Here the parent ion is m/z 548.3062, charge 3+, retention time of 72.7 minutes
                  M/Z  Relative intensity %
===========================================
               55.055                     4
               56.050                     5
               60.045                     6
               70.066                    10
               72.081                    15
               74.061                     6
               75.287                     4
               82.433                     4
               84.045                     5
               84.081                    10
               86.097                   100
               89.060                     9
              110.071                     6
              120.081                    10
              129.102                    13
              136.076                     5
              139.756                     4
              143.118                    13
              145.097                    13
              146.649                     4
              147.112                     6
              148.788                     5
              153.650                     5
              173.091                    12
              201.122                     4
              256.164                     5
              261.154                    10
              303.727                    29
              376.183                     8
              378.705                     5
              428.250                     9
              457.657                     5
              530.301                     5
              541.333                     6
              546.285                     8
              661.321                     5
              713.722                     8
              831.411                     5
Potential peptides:
* TALAAILSAGLDGIDNK | 99%
PTMs: none | Elemental formula: C71H123N19O25 | Share of listed intensity explained: 58% | Cleavages seen: 9 of 16 | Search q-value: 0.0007 | Protein's organism: Fructobacillus tropaeoli | Observed mass: 1641.897 Da | Peptide ends: one end was not made by the enzyme | Residues the ladder does not order: T1-A2, L3-A5, L7-A9, G10-L11, G13-I14
Identified fragments: 86.097 is Imm-L/I, 145.097 is a2, 129.102 is y1-H2O, 173.091 is b2, 261.154 is y2, 84.081 is Imm-K-NH3, 428.250 is b5, 376.183 is y3, 546.285 is y5, 60.045 is Imm-S, 147.112 is y1, 74.061 is y1++, 541.333 is b6, 256.164 is internal ALA, 661.321 is y6, 831.411 is y8, 201.122 is internal LS

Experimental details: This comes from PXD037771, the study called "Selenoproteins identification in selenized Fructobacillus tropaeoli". This one is from Fructobacillus tropaeoli. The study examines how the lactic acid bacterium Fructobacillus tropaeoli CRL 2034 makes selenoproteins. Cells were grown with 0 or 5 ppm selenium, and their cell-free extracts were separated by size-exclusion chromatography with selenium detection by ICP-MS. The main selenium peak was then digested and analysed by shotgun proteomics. Experimental condition: strain: CRL 2034; material: cell-free extract; medium: MRSf; time: 24 h growth; extract: size-exclusion chromatography selenium peak fraction, trypsin digest. The proteins were cleaved with trypsin. Fragment spectra were generated by HCD and measured on Q Exactive HF.